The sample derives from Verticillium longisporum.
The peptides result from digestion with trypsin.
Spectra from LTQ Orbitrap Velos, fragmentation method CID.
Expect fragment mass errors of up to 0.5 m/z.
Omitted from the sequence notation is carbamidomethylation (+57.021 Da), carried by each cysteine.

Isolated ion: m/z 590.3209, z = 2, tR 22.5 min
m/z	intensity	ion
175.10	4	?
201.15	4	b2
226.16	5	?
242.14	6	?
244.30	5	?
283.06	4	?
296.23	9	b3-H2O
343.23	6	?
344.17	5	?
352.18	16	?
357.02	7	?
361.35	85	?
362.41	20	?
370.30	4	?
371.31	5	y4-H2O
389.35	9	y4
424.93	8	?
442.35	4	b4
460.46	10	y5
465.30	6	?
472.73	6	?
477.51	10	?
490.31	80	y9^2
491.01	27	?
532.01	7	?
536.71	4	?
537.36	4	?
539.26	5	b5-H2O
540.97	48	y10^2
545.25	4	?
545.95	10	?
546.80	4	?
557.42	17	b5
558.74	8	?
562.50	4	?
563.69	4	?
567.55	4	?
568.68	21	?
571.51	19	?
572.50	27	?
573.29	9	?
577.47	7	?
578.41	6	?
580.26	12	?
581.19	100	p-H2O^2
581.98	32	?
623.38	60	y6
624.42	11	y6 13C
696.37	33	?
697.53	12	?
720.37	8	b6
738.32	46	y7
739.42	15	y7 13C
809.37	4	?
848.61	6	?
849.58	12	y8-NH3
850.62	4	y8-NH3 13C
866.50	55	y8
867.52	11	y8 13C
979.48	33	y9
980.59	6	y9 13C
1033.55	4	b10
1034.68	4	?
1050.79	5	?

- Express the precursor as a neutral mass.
  Using (m/z − 1.00728) × 2, the mass is 1178.627 Da.

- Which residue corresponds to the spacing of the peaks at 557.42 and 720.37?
  The observed gap, 162.95, agrees with the residue mass of tyrosine (Y), 163.06.

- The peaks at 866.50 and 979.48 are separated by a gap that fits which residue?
  Measured gap 112.98 versus residue mass 113.08: a match to leucine or isoleucine (L/I).

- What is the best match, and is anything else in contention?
  * VTIQDYAGGKK (prob. 0.99)

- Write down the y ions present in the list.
  y4, y5, y6, y7, y8, y9 and y10.

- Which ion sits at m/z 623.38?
  The peak at m/z 623.38 is assigned to y6, which represents the last 6 residues (YAGGKK), charge 1+.